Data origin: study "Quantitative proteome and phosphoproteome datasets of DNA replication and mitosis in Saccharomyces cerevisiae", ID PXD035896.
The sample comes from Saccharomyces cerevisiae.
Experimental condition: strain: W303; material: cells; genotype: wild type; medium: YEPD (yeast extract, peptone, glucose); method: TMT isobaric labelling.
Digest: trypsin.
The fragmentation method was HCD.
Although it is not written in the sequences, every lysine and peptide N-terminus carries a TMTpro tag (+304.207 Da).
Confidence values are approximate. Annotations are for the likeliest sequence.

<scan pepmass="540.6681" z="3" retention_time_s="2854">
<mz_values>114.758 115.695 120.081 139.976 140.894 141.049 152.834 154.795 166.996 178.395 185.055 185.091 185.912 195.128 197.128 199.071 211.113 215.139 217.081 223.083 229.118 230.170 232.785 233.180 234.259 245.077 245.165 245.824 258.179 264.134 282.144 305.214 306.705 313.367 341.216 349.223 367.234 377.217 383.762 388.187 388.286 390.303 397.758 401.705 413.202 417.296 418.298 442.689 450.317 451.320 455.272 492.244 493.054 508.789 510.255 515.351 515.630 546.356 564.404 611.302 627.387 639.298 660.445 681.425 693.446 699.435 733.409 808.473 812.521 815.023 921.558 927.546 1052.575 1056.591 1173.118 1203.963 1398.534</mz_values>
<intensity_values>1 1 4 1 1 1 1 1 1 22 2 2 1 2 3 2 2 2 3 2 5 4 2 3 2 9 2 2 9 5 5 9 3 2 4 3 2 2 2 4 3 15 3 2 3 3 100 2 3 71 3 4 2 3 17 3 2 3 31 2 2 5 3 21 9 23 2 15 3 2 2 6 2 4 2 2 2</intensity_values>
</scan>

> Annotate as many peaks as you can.
y1 (451.320) | y2 (564.404) | y3 (693.446) | y4 (808.473) | y5 (921.558) | b1 (418.298) | b2 (515.351) | b4 (699.435) | b5 (812.521) | b6 (927.546) | b7 (1056.591) | b4-H2O (681.425) | a1 (390.303) | internal PS (185.091) | internal DE-CO (217.081) | internal LD (229.118) | internal DE (245.077) | internal PPS-H2O (264.134) | internal PPS (282.144) | internal PSLD (413.202) | internal PPSLD (510.255) | internal PPSLDE (639.298) | intact tag (305.214)

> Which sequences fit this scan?
LPPSLDELK
Posterior probability: 99%
Other possibilities: none in contention

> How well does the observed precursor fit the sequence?
Theory gives m/z 540.6670; the error is then +2.1 ppm.

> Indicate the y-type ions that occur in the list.
y1, y2, y3, y4 and y5.

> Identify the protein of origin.
Serine/threonine-protein phosphatase 2B catalytic subunit A2 (CMP2, P14747), residues 572 to 580.